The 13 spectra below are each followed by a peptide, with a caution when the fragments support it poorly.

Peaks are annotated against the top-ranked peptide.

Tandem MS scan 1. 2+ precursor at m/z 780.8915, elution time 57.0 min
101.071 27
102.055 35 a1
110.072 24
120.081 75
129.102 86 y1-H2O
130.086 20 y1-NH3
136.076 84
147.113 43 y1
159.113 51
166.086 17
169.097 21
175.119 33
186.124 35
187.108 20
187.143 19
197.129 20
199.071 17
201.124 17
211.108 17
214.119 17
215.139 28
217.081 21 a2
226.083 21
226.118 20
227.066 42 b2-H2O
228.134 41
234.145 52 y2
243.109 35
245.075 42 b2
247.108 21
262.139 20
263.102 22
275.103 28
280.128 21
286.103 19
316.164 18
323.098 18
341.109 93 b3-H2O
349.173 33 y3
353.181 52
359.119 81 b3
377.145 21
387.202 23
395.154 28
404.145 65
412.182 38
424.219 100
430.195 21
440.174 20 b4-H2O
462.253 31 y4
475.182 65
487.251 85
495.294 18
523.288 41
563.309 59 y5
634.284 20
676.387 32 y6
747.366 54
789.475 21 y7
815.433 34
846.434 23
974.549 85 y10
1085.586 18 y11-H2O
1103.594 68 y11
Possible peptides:
#1 EN(+0.98)NVEGGALLTLDSK (75%)
#2 ENN(+0.98)VEGGALLTLDSK (20%)
These differ only in where the modification sits.

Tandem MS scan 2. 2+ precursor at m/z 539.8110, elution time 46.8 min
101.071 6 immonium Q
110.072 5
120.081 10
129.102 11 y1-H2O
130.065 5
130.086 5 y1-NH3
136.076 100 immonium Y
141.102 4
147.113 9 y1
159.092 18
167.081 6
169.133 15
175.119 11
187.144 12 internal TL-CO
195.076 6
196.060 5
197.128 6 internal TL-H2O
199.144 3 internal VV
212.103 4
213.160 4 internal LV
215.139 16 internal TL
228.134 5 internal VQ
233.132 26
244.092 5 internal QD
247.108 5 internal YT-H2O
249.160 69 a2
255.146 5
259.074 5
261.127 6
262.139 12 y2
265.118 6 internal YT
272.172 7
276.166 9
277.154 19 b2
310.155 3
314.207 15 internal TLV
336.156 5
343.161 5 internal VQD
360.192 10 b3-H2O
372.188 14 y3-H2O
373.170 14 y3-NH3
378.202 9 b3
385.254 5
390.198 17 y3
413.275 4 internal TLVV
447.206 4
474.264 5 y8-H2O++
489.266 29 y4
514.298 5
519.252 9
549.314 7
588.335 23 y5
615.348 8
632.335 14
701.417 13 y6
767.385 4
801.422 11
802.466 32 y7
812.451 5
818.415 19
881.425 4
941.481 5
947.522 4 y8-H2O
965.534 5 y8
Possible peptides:
#1 LYTLVVQDK (99%)

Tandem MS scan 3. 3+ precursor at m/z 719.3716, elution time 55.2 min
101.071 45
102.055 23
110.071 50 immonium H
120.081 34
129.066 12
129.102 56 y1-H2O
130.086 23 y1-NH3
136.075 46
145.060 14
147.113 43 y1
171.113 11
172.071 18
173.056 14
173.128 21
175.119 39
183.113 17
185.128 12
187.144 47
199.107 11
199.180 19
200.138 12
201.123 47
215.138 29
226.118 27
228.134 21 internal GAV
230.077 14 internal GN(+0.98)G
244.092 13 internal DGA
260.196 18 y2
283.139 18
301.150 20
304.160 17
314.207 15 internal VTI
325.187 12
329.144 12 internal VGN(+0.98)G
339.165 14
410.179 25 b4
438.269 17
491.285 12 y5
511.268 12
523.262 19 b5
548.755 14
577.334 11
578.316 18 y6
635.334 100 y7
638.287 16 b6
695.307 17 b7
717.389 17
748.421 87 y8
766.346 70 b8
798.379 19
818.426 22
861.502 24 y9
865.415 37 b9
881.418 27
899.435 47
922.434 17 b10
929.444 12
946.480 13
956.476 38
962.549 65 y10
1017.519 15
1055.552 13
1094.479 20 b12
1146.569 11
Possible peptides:
#1 SNHALDGAVGN(+0.98)GVTIIGSGSSIK with an M+1 precursor (90%)

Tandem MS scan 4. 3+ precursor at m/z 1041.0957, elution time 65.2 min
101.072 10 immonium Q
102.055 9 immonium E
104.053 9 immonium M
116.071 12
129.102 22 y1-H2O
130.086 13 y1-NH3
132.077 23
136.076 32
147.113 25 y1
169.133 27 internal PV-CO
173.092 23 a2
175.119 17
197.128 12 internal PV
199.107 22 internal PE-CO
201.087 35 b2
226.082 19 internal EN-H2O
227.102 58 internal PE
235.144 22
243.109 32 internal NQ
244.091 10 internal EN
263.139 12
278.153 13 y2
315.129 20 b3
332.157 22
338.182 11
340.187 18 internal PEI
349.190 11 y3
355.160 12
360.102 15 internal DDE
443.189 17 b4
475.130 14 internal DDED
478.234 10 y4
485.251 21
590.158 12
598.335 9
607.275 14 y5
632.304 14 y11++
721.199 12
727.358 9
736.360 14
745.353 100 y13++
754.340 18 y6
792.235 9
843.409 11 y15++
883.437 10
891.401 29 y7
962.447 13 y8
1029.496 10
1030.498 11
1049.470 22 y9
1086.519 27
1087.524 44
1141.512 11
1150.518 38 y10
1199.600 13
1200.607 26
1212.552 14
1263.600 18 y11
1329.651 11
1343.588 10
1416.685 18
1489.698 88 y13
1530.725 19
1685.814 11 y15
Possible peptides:
#1 AENQN(+0.98)SAMDDEDDPVPEITSAHFEEAMK (65%)
#2 AENQNSAMDDEDDPVPEITSAHFEEAMK with an M+1 precursor (10%)
Deamidation and a 13C precursor both add about 1 Da.

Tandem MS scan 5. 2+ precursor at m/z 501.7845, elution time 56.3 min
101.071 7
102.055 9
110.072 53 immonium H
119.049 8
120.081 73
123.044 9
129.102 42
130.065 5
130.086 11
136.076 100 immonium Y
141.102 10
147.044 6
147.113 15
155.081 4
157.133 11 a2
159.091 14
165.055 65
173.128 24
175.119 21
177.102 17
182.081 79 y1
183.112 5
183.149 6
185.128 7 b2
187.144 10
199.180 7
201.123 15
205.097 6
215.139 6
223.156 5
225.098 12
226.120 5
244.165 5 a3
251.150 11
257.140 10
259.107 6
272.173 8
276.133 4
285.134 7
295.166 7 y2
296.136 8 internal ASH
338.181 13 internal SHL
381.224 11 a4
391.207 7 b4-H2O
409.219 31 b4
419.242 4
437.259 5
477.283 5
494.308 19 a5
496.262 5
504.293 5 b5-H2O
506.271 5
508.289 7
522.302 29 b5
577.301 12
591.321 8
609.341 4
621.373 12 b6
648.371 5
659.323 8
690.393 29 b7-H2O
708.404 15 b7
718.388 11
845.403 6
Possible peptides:
#1 LASHLVSLY (99%)

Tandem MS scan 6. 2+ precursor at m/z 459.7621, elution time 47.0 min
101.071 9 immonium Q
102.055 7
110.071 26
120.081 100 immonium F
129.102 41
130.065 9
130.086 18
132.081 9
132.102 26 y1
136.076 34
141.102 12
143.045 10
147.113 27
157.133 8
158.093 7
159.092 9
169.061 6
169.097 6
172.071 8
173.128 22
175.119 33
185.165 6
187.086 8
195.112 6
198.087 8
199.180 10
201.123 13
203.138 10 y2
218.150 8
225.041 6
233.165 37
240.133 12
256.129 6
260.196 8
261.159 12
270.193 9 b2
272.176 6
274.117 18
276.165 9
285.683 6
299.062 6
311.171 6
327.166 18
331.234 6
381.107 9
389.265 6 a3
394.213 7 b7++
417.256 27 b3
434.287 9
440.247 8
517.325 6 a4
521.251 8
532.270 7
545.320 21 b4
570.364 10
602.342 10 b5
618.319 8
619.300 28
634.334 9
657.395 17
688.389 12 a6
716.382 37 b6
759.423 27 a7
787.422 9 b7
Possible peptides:
#1 RLFQGNAL (98%)

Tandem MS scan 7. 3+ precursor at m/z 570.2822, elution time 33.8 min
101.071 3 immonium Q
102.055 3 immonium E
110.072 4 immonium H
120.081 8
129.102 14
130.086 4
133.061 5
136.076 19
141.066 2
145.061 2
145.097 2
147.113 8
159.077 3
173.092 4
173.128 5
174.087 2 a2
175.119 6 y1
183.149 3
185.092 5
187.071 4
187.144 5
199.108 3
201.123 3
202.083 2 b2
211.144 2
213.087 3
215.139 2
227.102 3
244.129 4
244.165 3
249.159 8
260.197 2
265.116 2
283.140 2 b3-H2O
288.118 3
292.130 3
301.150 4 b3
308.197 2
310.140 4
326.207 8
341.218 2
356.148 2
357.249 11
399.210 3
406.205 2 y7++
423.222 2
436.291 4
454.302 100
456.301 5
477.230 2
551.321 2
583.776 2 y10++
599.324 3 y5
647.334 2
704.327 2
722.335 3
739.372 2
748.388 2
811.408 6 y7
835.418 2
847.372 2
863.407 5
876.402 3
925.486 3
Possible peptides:
#1 NSVIQPEEPDSTHVR with an M+1 precursor (65%)

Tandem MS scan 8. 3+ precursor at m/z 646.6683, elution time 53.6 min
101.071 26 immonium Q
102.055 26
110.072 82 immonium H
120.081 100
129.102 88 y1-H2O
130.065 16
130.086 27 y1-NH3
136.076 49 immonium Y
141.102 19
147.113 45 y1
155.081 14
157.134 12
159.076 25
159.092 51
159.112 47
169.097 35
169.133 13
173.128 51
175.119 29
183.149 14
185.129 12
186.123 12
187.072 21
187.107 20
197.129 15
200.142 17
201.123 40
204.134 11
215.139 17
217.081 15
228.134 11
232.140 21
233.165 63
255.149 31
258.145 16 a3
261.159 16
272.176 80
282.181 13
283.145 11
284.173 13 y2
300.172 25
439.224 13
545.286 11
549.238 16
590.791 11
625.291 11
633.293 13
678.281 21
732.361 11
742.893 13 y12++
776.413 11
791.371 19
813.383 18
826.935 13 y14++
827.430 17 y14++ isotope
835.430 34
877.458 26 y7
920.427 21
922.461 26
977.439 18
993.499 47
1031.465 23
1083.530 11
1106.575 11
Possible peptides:
#1 N(+0.98)GLPALQTQHPGIYYHK (50%)

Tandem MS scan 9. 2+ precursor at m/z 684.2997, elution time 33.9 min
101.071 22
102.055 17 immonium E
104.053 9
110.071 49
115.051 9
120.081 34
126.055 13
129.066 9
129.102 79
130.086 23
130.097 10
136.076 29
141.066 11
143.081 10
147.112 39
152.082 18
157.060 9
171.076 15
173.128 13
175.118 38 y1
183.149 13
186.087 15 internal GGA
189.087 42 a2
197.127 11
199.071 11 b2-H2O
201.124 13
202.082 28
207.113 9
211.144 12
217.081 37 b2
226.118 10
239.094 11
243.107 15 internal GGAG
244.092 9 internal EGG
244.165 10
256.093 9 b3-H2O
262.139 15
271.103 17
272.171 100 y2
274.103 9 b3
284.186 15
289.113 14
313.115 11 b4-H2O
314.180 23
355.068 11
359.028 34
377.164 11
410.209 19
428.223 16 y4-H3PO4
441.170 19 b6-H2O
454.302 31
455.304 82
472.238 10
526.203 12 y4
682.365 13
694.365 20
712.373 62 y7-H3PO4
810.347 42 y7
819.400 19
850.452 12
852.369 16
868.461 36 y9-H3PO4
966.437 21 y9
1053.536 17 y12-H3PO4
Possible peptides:
#1 SEGGAGVGNISS(+79.97)PR (85%)
#2 SEGGAGVGNIS(+79.97)SPR (15%)
These differ only in where the modification sits.

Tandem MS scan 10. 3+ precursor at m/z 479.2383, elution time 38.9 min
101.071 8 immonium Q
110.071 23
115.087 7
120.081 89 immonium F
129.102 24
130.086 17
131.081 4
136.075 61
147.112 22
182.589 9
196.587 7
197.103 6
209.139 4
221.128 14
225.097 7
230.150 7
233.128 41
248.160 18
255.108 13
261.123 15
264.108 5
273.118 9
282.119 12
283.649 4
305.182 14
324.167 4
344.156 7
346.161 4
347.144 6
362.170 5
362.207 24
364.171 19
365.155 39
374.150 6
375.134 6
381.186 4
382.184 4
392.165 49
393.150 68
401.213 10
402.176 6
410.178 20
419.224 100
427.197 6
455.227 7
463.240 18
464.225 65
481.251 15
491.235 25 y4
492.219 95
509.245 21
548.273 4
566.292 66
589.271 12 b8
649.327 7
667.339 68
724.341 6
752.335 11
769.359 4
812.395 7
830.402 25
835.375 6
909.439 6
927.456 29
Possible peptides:
#1 FGGAAGGAVAGAGMGQR with an M+1 precursor (50%)
#2 NSSQSVSEDEILK (10%)
More than one sequence is compatible with the scan.

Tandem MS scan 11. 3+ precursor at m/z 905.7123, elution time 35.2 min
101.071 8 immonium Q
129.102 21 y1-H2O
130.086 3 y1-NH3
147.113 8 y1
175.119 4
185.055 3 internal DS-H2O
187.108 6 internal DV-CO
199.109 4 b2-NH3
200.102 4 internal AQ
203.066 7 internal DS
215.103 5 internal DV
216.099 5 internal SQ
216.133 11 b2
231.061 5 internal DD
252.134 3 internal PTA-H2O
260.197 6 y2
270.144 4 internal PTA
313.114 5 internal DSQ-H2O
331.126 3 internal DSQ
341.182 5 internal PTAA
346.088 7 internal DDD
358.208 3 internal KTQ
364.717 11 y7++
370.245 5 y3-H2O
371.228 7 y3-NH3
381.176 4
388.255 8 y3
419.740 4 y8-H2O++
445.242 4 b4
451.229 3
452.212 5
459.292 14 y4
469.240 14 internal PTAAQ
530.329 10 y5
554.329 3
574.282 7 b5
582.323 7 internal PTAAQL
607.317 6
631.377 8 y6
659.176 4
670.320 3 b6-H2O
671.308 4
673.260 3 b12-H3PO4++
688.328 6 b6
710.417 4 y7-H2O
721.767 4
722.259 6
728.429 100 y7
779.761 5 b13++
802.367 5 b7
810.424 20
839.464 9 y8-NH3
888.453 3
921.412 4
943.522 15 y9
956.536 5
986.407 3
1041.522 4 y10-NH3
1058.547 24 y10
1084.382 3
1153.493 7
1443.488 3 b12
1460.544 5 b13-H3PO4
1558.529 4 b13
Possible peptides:
#1 SKTQENNS(+79.97)DEDDDVDSQPTAAQLK (95%)

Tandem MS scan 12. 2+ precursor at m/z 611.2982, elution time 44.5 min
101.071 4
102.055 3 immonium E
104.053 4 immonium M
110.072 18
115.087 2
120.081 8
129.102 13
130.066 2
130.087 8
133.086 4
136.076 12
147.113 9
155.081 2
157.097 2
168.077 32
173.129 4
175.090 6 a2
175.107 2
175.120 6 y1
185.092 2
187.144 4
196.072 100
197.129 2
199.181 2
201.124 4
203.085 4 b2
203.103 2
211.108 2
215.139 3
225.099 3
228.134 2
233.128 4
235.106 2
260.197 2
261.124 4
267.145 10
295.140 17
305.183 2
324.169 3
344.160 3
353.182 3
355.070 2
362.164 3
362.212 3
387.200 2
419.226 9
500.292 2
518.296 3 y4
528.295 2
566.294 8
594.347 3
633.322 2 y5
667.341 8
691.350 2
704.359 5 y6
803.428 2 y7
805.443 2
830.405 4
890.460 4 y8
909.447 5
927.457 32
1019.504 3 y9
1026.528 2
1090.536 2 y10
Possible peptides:
#1 MAESVADELTR (90%)

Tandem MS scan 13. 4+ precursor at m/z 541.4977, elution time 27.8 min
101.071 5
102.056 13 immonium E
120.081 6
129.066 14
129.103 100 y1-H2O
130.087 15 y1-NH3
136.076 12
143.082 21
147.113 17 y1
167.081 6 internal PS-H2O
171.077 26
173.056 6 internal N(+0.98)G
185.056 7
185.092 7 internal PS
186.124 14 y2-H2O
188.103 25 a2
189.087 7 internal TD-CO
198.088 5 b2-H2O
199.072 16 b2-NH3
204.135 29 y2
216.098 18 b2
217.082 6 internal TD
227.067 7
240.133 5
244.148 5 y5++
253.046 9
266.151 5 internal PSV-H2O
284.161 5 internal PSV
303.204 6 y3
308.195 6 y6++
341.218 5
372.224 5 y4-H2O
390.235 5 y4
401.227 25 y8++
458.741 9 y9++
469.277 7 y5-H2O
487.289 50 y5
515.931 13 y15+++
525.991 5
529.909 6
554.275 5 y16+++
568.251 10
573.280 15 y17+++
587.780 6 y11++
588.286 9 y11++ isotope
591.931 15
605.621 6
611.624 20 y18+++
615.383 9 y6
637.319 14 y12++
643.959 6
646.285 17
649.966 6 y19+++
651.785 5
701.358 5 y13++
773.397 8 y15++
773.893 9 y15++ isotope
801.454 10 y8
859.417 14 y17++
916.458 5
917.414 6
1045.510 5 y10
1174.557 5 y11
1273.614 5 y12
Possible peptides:
#1 NTDN(+0.98)GDGSKVEEDGEKPSVGK (85%)

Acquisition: Taxon: Drosophila melanogaster. The sample was digested using trypsin. Fragmentation by HCD; spectra measured on Q Exactive.